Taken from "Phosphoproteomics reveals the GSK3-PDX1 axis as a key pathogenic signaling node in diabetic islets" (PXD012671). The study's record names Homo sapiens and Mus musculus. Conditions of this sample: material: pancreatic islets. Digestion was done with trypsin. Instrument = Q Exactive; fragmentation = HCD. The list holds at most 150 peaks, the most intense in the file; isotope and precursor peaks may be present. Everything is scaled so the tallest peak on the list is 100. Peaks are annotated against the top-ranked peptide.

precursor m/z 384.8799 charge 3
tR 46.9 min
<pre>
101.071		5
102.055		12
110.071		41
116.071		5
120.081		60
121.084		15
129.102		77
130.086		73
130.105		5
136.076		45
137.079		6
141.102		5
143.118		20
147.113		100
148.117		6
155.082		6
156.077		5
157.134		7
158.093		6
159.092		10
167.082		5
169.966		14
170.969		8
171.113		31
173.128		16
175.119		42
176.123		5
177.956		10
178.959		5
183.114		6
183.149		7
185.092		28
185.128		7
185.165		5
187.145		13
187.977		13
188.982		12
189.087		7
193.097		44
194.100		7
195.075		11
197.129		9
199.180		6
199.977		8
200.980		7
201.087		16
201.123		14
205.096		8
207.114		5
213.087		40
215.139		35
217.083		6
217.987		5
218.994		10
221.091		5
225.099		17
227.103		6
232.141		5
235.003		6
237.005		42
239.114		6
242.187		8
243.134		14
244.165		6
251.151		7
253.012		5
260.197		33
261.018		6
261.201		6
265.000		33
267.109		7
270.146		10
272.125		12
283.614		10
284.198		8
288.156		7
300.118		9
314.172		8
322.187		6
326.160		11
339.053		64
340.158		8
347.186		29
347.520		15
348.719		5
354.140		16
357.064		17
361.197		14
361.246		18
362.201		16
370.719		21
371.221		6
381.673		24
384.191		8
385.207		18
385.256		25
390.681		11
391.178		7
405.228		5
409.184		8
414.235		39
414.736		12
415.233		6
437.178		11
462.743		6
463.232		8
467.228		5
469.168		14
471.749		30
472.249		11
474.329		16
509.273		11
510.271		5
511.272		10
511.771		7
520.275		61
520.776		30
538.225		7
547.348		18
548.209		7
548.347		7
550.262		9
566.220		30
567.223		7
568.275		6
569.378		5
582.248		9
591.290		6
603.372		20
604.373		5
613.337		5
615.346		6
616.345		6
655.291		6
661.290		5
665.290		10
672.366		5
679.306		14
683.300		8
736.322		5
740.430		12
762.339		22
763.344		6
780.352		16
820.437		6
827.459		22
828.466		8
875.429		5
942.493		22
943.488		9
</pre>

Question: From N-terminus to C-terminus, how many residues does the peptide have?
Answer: Number of residues: 10.

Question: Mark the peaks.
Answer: 102.055 imm(E), 110.071 imm(H), 129.102 y1-H2O+, 130.086 y1-NH3+, 130.105 y1-H2O+ isotope, 147.113 y1+, 148.117 y1+ isotope, 183.149 a2+, 242.187 y2-H2O+, 260.197 y2+, 261.201 y2+ isotope, 300.118 int(PDS), 340.158 b6++, 347.186 y9+++, 347.520 y9+++ isotope, 354.140 int(SHE), 361.246 y3+, 370.719 y6++, 371.221 y6++ isotope, 405.228 y7-H2O++, 414.235 y7++, 414.736 y7++ isotope, 437.178 int(PDSH), 462.743 y8-H2O++, 463.232 y8-NH3++, 467.228 int(SHEI), 469.168 int(DSHE), 471.749 y8++, 472.249 y8++ isotope, 474.329 y4+, 511.272 y9-H2O++, 511.771 y9-H2O++ isotope, 520.275 y9++, 520.776 y9++ isotope, 550.262 b5+, 566.220 int(PDSHE), 567.223 int(PDSHE) isotope, 603.372 y5+, 604.373 y5+ isotope, 661.290 b6-H2O+, 679.306 b6+, 740.430 y6+, 827.459 y7+, 828.466 y7+ isotope, 875.429 b8-H2O+, 942.493 y8+, 943.488 y8+ isotope

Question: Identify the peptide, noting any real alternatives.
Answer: IPDSHEITLK
Estimated probability: 99%